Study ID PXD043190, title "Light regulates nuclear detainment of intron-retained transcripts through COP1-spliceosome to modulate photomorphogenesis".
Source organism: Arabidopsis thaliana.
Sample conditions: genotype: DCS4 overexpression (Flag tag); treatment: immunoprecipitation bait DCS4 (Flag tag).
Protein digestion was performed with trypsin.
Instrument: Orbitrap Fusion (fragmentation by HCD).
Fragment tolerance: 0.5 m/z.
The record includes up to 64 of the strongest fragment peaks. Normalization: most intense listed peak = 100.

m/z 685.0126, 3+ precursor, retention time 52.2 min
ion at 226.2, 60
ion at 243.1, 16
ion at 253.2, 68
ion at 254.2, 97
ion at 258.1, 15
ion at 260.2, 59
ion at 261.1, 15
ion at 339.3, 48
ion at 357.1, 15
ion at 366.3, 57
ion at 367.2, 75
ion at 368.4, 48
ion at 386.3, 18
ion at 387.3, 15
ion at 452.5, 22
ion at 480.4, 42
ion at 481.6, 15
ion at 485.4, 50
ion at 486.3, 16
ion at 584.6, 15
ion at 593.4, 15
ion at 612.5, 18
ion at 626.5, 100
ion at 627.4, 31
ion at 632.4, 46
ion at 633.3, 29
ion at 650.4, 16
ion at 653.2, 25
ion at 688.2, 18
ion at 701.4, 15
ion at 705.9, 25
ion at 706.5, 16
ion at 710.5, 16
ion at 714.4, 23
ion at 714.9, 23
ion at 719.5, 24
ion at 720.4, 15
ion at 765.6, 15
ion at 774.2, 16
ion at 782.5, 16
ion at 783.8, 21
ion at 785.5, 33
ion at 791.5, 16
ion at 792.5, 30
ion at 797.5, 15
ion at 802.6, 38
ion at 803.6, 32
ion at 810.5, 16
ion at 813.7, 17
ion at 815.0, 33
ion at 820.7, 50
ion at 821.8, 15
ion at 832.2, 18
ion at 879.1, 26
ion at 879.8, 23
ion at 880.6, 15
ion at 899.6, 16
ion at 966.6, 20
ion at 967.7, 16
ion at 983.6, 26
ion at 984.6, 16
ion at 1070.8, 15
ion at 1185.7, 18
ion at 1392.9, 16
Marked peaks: y2 +IQ (260.2), y6 (626.5), b3 +KEQ (386.3), b4 +V (485.4), b5 +F (632.4), b6 +S (719.5), b10 (1185.7), b10 2+ (593.4), b11 2+ +N (650.4), b12 2+ +Q (714.4), b14 2+ +PG (791.5), b6-H2O (701.4), b7-H2O (802.6), b14-H2O 2+ (782.5), b15-H2O 2+ (832.2), b8-NH3 or y9-NH3 (966.6), y9 or b8 (983.6), y10 or b9 (1070.8), b4 isotope (486.3), y6 isotope (627.4)
Proposed peptides:
- KEQVFSTYSDNQPGVLIQ (very strong)
Monoisotopic mass: 2052.0164 Da
Intensity explained: 32%
Cleavages seen: 9 of 17
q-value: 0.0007
Precursor neutral mass: 2052.016 Da
Cleavage: one end was not made by the enzyme
Residues the ladder does not order: K1-Q3, T7-D10, P13-G14, V15-L16, I17-Q18